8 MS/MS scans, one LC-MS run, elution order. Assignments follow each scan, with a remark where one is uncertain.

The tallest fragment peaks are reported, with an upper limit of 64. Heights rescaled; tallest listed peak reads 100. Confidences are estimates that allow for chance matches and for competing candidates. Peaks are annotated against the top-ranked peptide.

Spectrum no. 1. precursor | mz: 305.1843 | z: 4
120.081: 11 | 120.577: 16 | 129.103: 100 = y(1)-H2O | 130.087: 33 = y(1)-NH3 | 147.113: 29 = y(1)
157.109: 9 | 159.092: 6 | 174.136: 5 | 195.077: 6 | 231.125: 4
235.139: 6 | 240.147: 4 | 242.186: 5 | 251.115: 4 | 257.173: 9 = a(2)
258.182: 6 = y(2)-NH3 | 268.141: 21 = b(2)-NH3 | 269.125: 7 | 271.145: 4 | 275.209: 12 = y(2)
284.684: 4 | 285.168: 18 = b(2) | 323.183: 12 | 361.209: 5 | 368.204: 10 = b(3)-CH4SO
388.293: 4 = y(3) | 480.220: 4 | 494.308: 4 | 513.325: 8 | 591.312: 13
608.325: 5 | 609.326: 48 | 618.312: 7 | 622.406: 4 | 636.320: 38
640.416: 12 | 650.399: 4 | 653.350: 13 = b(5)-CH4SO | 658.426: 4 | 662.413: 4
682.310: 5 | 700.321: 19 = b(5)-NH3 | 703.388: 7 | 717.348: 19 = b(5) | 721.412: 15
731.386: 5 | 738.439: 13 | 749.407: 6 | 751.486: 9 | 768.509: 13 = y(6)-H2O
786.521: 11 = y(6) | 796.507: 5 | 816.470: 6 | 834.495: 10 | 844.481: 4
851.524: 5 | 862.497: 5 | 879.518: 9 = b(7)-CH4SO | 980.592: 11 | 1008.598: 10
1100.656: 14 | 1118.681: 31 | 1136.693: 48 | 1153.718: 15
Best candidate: RQM(ox)ERILKK
Confidence: 99%
Modifications: oxidation on M3
Theoretical neutral mass: 1216.7074 Da
Precursor mass error: +0.6 ppm
Intensity explained: 40%
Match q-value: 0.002
Source protein: Protein FAM32A (FAM32A, Q9Y421)
Residues: 72-80
Species: Homo sapiens

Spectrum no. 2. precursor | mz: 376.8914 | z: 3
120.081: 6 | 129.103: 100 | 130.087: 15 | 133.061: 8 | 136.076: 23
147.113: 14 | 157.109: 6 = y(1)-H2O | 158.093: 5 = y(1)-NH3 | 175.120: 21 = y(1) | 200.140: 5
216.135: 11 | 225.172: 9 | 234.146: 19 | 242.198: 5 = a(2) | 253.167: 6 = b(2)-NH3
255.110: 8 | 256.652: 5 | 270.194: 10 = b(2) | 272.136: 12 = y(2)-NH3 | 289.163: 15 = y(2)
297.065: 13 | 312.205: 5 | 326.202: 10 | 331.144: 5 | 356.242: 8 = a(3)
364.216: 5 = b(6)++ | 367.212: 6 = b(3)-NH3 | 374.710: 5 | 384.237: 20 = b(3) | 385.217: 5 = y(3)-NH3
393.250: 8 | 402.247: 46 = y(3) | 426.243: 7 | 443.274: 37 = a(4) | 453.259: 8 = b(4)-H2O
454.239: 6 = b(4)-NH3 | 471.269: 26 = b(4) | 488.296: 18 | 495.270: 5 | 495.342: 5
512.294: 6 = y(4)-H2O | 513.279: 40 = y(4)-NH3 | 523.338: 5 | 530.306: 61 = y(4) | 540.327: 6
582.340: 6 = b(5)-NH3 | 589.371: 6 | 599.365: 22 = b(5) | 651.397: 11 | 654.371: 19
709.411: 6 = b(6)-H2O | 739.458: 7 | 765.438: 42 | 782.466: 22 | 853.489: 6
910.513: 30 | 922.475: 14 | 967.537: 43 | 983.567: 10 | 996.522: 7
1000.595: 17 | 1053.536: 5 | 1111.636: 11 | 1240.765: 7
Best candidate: RLNSKQLNR
Confidence: 99%
Modifications: none
Theoretical neutral mass: 1127.6523 Da
Precursor mass error: +0.0 ppm
Intensity explained: 41%
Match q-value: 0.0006
Source protein: Testis-expressed protein 10 (TEX10, Q9NXF1)
Residues: 473-481
Species: Homo sapiens

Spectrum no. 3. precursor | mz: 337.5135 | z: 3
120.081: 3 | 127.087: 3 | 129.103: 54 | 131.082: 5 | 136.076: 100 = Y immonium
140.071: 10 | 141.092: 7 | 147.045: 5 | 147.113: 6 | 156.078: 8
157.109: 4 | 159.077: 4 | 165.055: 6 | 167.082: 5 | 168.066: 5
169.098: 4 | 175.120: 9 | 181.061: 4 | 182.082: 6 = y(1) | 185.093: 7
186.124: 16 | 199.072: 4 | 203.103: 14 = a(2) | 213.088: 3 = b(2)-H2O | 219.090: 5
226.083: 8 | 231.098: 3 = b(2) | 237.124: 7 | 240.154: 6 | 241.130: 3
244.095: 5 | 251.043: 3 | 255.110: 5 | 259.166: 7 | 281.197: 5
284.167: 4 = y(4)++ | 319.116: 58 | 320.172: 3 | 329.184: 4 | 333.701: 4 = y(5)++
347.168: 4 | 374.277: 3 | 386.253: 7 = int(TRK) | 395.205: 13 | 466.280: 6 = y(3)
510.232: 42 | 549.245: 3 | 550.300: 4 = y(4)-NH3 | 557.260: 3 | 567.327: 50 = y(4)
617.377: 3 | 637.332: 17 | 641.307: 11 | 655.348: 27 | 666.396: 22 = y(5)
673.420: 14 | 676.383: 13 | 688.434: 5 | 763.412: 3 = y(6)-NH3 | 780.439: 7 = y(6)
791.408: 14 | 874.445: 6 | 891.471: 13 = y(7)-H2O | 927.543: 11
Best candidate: TENVTRKY
Confidence: 99%
Modifications: none
Theoretical neutral mass: 1009.5193 Da
Precursor mass error: -0.6 ppm
Intensity explained: 34%
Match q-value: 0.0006
Source protein: Mitogen-activated protein kinase kinase kinase 2 (MAP3K2, Q9Y2U5)
Residues: 456-463
Species: Homo sapiens

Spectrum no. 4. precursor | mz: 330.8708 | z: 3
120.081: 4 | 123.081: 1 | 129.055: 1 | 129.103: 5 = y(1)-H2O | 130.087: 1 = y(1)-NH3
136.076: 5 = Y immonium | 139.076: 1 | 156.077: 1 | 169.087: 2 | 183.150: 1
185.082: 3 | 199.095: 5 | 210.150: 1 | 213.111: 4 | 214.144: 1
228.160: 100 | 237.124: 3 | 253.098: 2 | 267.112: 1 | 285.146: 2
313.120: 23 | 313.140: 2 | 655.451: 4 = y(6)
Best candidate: ATYPIKAVK
Confidence: 60%

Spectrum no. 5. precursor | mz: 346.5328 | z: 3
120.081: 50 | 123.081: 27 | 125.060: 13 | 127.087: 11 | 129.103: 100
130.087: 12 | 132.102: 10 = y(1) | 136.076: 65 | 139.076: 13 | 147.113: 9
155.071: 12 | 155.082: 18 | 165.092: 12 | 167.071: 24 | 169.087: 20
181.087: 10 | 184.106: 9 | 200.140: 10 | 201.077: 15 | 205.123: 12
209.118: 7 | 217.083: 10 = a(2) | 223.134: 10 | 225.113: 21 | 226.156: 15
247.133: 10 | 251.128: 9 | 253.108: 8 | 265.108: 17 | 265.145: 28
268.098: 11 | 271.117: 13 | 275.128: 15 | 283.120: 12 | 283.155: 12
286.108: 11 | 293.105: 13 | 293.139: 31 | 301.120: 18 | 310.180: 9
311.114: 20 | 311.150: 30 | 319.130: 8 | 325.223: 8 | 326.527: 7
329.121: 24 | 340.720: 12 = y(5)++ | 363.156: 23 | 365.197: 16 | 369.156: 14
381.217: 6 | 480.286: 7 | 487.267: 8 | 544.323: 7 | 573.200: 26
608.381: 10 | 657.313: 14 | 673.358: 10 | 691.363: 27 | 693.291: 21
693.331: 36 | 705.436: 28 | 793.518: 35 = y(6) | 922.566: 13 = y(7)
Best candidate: DELRVRHL
Confidence: 90%
Modifications: none
Theoretical neutral mass: 1036.5778 Da
Precursor mass error: -1.2 ppm
Intensity explained: 7%
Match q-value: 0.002
Source protein: Methylglutaconyl-CoA hydratase, mitochondrial (AUH, Q13825)
Residues: 75-82
Species: Homo sapiens

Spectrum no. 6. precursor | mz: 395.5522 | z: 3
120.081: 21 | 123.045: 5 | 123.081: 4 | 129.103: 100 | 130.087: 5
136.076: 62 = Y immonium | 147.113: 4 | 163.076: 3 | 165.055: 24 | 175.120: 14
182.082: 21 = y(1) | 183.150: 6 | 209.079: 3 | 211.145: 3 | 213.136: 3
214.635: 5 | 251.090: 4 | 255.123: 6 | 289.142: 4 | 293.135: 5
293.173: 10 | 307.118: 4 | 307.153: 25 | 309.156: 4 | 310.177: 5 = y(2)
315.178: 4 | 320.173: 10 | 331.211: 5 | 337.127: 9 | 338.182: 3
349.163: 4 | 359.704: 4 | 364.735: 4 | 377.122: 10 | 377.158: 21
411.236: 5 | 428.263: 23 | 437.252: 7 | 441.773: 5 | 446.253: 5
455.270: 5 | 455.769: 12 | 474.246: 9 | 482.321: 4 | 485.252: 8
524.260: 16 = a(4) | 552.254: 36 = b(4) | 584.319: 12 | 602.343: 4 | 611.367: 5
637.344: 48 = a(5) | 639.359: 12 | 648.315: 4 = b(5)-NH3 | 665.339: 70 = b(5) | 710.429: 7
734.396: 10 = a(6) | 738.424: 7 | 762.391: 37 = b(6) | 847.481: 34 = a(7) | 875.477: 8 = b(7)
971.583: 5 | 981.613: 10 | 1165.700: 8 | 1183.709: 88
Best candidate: HEREIPLKY
Confidence: 99%
Modifications: none
Theoretical neutral mass: 1183.6350 Da
Precursor mass error: -0.2 ppm
Intensity explained: 38%
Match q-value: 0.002
Source protein: GPI-anchor transamidase component PIGS (PIGS, Q96S52)
Residues: 88-96
Species: Homo sapiens
Likely also present: RYPGKFYRV, charge 3, m/z 395.89; its peaks: b(2) 320.173, y(3) 437.252, b(4) 474.246, y(4) 584.319, b(5) 602.343

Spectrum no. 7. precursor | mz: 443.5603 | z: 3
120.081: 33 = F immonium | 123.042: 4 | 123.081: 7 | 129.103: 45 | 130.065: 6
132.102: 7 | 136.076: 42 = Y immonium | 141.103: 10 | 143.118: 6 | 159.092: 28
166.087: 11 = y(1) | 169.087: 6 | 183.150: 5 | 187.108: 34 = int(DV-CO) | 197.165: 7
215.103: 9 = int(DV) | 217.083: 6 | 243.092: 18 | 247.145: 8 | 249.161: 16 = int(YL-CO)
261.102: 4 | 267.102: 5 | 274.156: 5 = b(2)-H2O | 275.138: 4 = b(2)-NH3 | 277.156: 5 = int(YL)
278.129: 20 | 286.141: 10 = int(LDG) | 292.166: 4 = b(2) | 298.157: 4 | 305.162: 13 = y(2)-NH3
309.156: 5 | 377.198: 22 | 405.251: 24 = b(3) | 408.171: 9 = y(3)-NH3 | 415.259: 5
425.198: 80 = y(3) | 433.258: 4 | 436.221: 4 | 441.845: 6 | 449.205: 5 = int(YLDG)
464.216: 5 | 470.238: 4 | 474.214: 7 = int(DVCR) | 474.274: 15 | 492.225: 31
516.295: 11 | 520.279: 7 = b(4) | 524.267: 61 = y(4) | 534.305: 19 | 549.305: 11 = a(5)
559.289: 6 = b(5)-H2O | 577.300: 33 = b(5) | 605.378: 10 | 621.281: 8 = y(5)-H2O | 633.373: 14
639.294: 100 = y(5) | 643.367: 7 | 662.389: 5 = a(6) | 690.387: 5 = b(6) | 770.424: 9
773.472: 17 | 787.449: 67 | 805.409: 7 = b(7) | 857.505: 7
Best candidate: KYLDGLDVCRF
Confidence: 99%
Modifications: none
Theoretical neutral mass: 1327.6595 Da
Precursor mass error: -0.3 ppm
Intensity explained: 55%
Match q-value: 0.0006
Source protein: Vitamin K-dependent gamma-carboxylase (GGCX, P38435)
Residues: 91-101
Species: Homo sapiens

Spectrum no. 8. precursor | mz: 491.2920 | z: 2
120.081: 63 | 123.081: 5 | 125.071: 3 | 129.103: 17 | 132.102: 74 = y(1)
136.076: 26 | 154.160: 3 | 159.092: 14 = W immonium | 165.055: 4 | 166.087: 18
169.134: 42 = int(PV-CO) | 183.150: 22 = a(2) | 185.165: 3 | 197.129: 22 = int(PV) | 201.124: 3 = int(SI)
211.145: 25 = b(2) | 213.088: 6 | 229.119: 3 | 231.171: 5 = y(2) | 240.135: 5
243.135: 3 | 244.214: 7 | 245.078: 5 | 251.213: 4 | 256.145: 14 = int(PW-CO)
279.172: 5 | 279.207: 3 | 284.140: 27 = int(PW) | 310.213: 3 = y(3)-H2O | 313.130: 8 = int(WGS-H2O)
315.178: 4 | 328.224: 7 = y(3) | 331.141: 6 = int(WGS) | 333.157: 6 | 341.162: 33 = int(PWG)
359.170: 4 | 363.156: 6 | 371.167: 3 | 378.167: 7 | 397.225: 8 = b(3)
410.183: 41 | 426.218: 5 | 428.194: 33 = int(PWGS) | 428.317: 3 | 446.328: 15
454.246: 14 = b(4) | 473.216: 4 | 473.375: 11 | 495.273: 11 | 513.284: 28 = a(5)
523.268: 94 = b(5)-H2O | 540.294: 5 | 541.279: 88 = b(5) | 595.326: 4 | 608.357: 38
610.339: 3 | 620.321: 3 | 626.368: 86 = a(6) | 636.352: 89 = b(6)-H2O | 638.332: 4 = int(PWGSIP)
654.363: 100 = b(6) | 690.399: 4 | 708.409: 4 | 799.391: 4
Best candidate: IPWGSIPVL
Confidence: 99%
Modifications: none
Theoretical neutral mass: 980.5695 Da
Precursor mass error: -0.1 ppm
Intensity explained: 70%
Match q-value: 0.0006
Source protein: Complement C1q subcomponent subunit B (C1QB, P02746)
Residues: 5-13
Species: Homo sapiens

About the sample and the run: The sample was obtained from Homo sapiens. Recorded for this sample: material: lung tumor tissue; clinical group: non-small cell lung carcinoma; extract: MHC class I immunoprecipitation (W6/32), eluted peptides. Note that the peptides were measured with no protease digestion. Instrument: orbitrap.